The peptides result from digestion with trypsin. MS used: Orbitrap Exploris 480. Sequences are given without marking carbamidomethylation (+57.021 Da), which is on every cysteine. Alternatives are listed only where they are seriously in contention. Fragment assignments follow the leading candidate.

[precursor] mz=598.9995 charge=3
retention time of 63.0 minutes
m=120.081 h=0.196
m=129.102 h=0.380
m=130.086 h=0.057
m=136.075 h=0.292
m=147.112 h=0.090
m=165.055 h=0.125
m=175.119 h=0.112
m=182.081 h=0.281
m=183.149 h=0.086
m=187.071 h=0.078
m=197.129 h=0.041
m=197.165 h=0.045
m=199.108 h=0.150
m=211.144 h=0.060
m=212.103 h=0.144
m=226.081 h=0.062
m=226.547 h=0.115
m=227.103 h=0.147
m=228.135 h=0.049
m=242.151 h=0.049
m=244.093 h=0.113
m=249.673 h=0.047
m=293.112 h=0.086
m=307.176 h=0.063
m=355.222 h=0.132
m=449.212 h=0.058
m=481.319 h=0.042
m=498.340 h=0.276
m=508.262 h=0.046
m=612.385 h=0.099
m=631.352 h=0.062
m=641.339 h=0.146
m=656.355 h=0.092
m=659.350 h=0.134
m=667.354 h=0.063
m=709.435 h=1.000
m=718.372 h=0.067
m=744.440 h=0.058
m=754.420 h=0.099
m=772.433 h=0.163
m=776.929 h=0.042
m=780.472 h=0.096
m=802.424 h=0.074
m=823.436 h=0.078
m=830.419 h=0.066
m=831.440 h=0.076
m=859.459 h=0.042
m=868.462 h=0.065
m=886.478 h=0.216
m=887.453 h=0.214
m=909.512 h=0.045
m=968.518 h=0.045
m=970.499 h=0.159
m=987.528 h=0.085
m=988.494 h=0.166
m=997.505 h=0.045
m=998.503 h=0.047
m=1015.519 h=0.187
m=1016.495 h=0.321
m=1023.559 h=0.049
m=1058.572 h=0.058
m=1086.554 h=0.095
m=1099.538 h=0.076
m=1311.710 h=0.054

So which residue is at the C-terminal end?
Arginine (R)

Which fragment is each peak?
y1 175.119 | y4 498.340 | y4++ 249.673 | y5 612.385 | y6 709.435 | y6++ 355.222 | y7 780.472 | y8 909.512 | y9 1023.559 | b2 293.112 | b3 449.212 | b5 659.350 | b6 772.433 | b7 886.478 | b8 1015.519 | b8++ 508.262 | b9 1086.554 | b5-H2O 641.339 | b6-H2O 754.420 | b7-H2O 868.462 | b8-H2O 997.505 | b14-NH3++ 802.424 | a5 631.352 | a6 744.440 | a8 987.528 | internal-PI-CO 183.149 | internal-PI 211.144 | internal-PN 212.103 | internal-NE-H2O 226.081 | internal-IN 228.135 | internal-NE 244.093 | imm. Y 136.075 | b8-H2O 13C 998.503

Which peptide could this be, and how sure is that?
EYRPIINEAPNPLIR, 99%

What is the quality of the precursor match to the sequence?
From the calculated m/z, 599.0002, an error of -1.2 ppm follows.

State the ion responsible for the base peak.
The signal at m/z 709.435 is annotated y6: the last 6 residues (PNPLIR), charge 1+.

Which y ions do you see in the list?
y1, y4, y5, y6, y7, y8 and y9.